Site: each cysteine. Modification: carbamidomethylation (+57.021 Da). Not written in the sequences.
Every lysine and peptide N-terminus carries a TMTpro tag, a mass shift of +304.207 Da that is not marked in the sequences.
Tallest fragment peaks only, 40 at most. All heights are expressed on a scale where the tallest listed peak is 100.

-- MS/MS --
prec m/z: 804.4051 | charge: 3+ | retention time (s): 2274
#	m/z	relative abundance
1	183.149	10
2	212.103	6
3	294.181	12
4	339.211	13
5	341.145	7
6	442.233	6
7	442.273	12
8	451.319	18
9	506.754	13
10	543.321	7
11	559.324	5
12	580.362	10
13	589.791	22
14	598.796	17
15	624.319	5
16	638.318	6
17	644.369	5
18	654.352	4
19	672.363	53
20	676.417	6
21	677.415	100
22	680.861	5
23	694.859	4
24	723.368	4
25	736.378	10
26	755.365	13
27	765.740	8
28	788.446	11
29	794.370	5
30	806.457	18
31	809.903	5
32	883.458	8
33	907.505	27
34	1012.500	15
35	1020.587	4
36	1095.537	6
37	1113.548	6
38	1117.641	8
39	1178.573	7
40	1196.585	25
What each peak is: 212.103 int PN; 339.211 y3^2+; 341.145 int EPN; 442.233 b5^2+; 442.273 b1; 451.319 y1; 506.754 b6^2+; 543.321 b2; 559.324 y7^2+; 580.362 y2; 598.796 b8-H3PO4^2+; 644.369 a3; 654.352 b3-H2O; 672.363 b3; 677.415 y3; 788.446 y4-H2O; 794.370 b11-H2O^2+; 806.457 y4; 883.458 b5; 907.505 y5; 1012.500 b6; 1020.587 y6; 1095.537 b7-H2O; 1113.548 b7; 1117.641 y7; 1196.585 b8-H3PO4
Proposed sequence: HTEPNETT[Phospho]PLTEPEK
Posterior probability: 95%
Modifications: phosphorylation on T8 | Molecular formula: C89[13C]14H166N21[15N]4O38P | Backbone bonds with an ion: 13 of 14 | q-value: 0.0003 | Observed mass: 2410.193 Da

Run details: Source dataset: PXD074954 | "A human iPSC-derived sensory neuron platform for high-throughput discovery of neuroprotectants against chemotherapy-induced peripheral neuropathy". Derived from Homo sapiens. Proteolysis was carried out with trypsin. The mass spectrometer used was Orbitrap Ascend, with HCD as the fragmentation method.